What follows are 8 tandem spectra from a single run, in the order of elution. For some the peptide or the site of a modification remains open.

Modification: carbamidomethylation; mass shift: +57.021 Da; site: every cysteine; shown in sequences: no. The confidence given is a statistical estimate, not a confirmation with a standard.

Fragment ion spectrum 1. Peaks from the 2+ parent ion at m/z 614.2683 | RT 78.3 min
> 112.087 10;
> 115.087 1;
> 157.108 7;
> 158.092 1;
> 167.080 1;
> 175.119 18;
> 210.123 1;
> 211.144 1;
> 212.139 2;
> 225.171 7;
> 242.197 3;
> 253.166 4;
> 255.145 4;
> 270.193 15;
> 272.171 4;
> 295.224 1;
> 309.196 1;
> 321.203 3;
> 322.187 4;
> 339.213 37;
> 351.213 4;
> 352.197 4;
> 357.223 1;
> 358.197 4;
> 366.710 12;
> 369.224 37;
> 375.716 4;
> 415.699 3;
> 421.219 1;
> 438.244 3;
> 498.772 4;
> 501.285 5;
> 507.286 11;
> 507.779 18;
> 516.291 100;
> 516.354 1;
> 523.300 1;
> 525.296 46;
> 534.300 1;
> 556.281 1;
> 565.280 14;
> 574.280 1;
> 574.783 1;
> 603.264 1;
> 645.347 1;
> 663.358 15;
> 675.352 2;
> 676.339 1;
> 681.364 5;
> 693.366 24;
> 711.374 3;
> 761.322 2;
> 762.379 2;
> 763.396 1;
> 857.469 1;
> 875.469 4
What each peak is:
175.119,y1
272.171,y2
369.224,y3
270.193,b2
157.108,y1-18
158.092,y1-17
255.145,y2-17
351.213,y3-18
352.197,y3-17
438.244,y4-98
693.366,y7-98
253.166,b2-17
339.213,b3-98
523.300,b5-98
603.264,b5-18
761.322,b7-98
242.197,a2
565.280,precursor-98^2
112.087,imm(R-17)
Candidate: RLS(+79.97)PSAS(+79.97)PPR
Estimated probability: 0.80
Alternatives: RLS(+79.97)PS(+79.97)ASPPR (prob. 0.15)
The fragments leave the site open.
Protein's organism: Homo sapiens

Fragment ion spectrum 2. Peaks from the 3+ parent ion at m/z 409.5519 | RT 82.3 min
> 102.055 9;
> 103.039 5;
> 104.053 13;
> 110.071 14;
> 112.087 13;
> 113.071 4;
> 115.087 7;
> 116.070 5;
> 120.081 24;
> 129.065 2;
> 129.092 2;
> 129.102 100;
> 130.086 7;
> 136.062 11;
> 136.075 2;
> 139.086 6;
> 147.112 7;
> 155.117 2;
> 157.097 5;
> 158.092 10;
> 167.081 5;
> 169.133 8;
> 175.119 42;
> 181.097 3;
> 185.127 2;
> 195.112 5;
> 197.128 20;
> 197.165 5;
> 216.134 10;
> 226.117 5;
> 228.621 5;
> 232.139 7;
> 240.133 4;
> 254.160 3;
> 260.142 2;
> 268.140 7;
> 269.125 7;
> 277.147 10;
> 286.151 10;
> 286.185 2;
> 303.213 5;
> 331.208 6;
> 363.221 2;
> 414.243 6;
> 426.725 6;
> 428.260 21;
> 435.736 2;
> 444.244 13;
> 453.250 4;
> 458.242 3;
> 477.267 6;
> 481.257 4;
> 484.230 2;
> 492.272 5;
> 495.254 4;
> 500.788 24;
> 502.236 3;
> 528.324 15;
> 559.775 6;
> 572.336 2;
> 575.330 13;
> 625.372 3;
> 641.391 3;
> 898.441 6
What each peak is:
175.119,y1
232.139,y2
331.208,y3
428.260,y4
575.330,y5
158.092,y1-17
444.244,y8-98^2
484.230,y8-18^2
500.788,y9-98^2
112.087,imm(R-17)
120.081,imm(F)
Candidate: KLS(+79.97)SRFPVGR
Estimated probability: 0.70
Alternatives: KLSS(+79.97)RFPVGR (prob. 0.30)
The fragments leave the site open.
Protein's organism: Homo sapiens

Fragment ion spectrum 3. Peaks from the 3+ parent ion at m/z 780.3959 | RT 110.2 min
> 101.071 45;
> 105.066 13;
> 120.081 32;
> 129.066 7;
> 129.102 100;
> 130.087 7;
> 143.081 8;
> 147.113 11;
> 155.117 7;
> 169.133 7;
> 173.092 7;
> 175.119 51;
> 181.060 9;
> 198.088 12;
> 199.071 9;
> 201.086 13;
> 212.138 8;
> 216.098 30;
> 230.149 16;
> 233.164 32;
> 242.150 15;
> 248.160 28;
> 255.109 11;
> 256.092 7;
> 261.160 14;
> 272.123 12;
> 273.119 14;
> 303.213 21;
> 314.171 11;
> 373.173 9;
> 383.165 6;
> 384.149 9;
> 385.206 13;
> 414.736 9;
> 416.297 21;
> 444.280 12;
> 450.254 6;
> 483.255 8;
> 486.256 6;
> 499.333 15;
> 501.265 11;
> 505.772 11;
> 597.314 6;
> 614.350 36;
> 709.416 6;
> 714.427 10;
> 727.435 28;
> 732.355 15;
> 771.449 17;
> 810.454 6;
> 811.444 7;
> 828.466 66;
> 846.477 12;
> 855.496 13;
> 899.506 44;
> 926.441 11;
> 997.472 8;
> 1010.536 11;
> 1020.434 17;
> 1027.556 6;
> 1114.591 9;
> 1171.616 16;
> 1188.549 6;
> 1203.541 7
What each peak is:
175.119,y1
303.213,y2
416.297,y3
597.314,y4
926.441,y8
997.472,y9
230.149,b2
501.265,b5
614.350,b6
727.435,b7
855.496,b8
499.333,y4-98
714.427,y6-98
771.449,y7-98
828.466,y8-98
414.736,y8-98^2
899.506,y9-98
450.254,y9-98^2
1027.556,y10-98
1114.591,y11-98
1171.616,y12-98
212.138,b2-18
483.255,b5-18
709.416,b7-18
129.066,internal AG
143.081,internal AA
173.092,internal TA
198.088,internal QS-18
201.086,internal AE
216.098,internal QS
242.150,internal LQ
255.109,internal SQG-18
272.123,internal AAE
273.119,internal SQG
314.171,internal AEL
373.173,internal TAAE
385.206,internal AAEL
101.071,imm(Q)
Candidate: KTAAELLQSQGSQAGGSQT(+79.97)LKR
Estimated probability: 0.90
Alternatives: KTAAELLQSQGSQAGGS(+79.97)QTLKR (prob. 0.05)
The fragments leave the site open.
Precursor error: +0.7 ppm | Protein's organism: Homo sapiens | Order taken from the database: K1-T2, A3-E5, S9-Q13, G15-Q18

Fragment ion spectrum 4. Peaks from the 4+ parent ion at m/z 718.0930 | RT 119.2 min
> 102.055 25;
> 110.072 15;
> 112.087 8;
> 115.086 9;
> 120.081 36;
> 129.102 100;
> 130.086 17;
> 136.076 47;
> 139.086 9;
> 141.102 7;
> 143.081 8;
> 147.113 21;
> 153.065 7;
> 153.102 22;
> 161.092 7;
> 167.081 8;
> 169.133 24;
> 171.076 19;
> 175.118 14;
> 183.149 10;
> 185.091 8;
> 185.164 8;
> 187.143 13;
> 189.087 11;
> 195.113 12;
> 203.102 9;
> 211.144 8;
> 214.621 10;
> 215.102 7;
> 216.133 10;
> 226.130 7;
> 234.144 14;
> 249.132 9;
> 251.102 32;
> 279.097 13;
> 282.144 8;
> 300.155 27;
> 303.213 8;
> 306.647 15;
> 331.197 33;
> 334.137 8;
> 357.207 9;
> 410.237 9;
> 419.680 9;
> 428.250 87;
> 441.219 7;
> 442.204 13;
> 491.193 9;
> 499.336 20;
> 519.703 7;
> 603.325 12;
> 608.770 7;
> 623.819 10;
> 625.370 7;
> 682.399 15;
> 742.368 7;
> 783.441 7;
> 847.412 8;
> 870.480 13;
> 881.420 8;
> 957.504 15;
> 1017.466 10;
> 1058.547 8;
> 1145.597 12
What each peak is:
147.113,y1
303.213,y2
499.336,y4
881.420,y8
441.219,y8^2
847.412,b9
129.102,y1-18
130.086,y1-17
625.370,y6-98
682.399,y7-98
783.441,y8-98
870.480,y9-98
957.504,y10-98
1058.547,y11-98
1145.597,y12-98
623.819,y13-98^2
211.144,b2-17
300.155,b6-17^2
742.368,b8-18
102.055,imm(E)
112.087,imm(R-17)
136.076,imm(Y)
Candidate: KVTGTEGSSSTLVDYTSTSSTGGS(+79.97)PVRK
Estimated probability: 0.90
Alternatives: n/a
Precursor error: +1.4 ppm | Protein's organism: Homo sapiens | Order taken from the database: K1-S9, S10-S20, T21-S24, P25-V26

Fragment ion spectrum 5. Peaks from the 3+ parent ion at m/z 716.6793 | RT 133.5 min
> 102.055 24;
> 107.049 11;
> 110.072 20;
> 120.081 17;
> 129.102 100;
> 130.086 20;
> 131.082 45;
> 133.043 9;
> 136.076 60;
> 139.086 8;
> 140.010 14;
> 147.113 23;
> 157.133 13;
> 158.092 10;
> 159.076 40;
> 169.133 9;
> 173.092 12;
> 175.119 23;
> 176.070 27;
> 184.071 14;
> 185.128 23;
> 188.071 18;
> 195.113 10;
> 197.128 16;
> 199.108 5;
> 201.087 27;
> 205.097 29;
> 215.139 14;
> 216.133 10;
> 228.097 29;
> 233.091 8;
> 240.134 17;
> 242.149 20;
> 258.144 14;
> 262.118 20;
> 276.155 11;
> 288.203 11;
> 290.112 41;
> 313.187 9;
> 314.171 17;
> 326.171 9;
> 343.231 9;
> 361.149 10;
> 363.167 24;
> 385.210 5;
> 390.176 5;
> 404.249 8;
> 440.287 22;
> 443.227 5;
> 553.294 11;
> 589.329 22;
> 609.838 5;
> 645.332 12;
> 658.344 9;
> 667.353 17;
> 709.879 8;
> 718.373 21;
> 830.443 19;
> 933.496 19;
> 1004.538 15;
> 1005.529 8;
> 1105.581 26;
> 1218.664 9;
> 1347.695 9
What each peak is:
147.113,y1
276.155,y2
404.249,y3
589.329,y5
718.373,y6
933.496,y8
1004.538,y9
1105.581,y10
553.294,y10^2
1218.664,y11
609.838,y11^2
1347.695,y12
709.879,y13^2
830.443,y16^2
159.076,b2
129.102,y1-18
130.086,y1-17
258.144,y2-18
228.097,b3-98
131.082,a2
242.149,internal GAL
313.187,internal GALA
314.171,internal LAE
385.210,internal ALAE
443.227,internal KEGQ
102.055,imm(E)
136.076,imm(Y)
Candidate: TGS(+79.97)YGALAEITASKEGQKEK
Estimated probability: 0.80
Alternatives: TGSY(+79.97)GALAEITASKEGQKEK (prob. 0.20)
The fragments leave the site open.
Protein's organism: Homo sapiens

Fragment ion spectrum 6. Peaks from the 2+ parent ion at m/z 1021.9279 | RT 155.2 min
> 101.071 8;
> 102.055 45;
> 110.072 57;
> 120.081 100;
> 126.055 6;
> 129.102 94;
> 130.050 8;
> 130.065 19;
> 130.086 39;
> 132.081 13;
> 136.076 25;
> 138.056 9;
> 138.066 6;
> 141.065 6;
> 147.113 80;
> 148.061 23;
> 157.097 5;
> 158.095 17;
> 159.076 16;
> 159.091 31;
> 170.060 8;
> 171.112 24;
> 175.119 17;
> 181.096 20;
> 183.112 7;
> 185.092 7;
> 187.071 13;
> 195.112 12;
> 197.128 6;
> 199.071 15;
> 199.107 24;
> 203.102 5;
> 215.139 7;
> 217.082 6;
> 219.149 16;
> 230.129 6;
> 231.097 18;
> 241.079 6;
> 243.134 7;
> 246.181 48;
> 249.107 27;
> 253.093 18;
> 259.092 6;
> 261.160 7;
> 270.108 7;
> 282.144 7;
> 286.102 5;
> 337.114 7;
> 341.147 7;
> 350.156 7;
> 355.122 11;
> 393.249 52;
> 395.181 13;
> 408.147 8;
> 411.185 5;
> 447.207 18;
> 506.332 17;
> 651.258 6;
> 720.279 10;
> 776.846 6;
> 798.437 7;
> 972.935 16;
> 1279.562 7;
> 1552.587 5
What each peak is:
147.113,y1
246.181,y2
393.249,y3
506.332,y4
798.437,y6
159.076,b2
129.102,y1-18
130.086,y1-17
141.065,b2-18
270.108,b3-18
720.279,b13-98^2
972.935,precursor-98^2
102.055,imm(E)
120.081,imm(F)
136.076,imm(Y)
Candidate: ASES(+79.97)SSEEKDDYEIFVK
Estimated probability: 0.30
Alternatives: ASESS(+79.97)SEEKDDYEIFVK (prob. 0.25); ASESSS(+79.97)EEKDDYEIFVK (prob. 0.25); AS(+79.97)ESSSEEKDDYEIFVK (prob. 0.05)
The fragments leave the site open.
Protein's organism: Homo sapiens

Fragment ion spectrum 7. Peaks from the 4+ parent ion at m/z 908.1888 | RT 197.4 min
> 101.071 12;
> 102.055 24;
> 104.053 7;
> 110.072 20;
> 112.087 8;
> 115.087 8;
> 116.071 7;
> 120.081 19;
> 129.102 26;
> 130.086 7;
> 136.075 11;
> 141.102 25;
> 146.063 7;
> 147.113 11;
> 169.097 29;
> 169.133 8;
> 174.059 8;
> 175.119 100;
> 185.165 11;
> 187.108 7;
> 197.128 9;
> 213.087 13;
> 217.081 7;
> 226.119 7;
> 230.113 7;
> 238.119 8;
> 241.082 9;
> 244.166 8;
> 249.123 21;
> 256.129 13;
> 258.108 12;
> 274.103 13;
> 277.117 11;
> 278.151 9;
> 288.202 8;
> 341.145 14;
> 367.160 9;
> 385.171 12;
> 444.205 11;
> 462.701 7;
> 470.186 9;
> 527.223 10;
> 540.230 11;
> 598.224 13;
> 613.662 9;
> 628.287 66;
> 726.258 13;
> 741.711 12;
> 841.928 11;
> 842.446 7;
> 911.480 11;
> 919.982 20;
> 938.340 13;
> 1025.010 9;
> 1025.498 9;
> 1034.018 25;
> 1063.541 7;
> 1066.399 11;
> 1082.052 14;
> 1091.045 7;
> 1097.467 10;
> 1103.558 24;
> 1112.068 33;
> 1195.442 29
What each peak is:
175.119,y1
919.982,y14^2
613.662,y14^3
1063.541,y17^2
1112.068,y18^2
741.711,y18^3
174.059,b1
444.205,b3
726.258,b5
938.340,b7
1066.399,b8
1195.442,b9
598.224,b9^2
911.480,y14-17^2
1103.558,y18-17^2
628.287,b5-98
1097.467,b9-98
146.063,a1
141.102,internal PA-28
169.097,internal PA
169.133,internal VP-28
187.108,internal SV
197.128,internal VP
213.087,internal PD
217.081,internal SE
230.113,internal QE-28
238.119,internal PAS-18
256.129,internal PAS
258.108,internal QE
341.145,internal PDQ
385.171,internal PASE
470.186,internal PDQE
101.071,imm(Q)
102.055,imm(E)
104.053,imm(M)
112.087,imm(R-17)
Candidate: (+42.01)-MNRTT(+79.97)PDQELVPASEPVWERPWSVEEIRR
Estimated probability: 0.65
Alternatives: (+42.01)-MNRT(+79.97)TPDQELVPASEPVWERPWSVEEIRR (prob. 0.25)
The fragments leave the site open.
Protein's organism: Homo sapiens

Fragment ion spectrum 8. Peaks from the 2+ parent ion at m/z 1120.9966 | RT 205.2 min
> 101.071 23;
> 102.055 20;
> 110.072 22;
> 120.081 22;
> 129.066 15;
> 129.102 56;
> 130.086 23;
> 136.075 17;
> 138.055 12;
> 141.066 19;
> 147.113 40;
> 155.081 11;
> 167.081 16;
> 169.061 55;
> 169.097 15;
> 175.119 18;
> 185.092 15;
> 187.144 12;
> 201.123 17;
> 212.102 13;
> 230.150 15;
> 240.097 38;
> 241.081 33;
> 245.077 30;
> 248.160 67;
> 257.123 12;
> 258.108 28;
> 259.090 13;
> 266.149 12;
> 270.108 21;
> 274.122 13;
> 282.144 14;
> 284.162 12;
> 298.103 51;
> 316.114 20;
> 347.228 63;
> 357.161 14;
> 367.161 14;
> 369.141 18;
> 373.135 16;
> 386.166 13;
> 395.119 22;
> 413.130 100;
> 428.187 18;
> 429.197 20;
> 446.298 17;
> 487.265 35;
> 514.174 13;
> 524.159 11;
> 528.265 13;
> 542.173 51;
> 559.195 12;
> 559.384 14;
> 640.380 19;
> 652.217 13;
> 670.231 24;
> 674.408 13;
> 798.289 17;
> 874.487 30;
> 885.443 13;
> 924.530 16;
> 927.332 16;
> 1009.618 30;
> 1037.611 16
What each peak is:
147.113,y1
248.160,y2
347.228,y3
446.298,y4
559.384,y5
674.408,y6
874.487,y8
129.102,y1-18
130.086,y1-17
230.150,y2-18
169.061,b2-98
298.103,b3-98
413.130,b4-98
542.173,b5-98
670.231,b6-98
798.289,b7-98
927.332,b8-98
201.123,internal VT
240.097,internal EQ-18
245.077,internal ED
257.123,internal QQ
258.108,internal EQ
316.114,internal AED
373.135,internal DEQ
386.166,internal EQQ
429.197,internal IAED
101.071,imm(Q)
102.055,imm(E)
Candidate: (+42.01)-S(+79.97)GEDEQQEQTIAEDLVVTK
Estimated probability: 0.99
Alternatives: n/a
Precursor error: +2.4 ppm | Protein's organism: Homo sapiens | Order taken from the database: S1-I11, A12-E13

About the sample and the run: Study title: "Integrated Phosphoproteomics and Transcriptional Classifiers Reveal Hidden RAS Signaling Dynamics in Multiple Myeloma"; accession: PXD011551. This sample is of Homo sapiens origin. Conditions of this sample: health: multiple myeloma; strain: MM.1S; extract: phosphopeptide enrichment (Fe3+-IMAC). Enzyme: trypsin. Instrument and fragmentation method: Q Exactive Plus, HCD.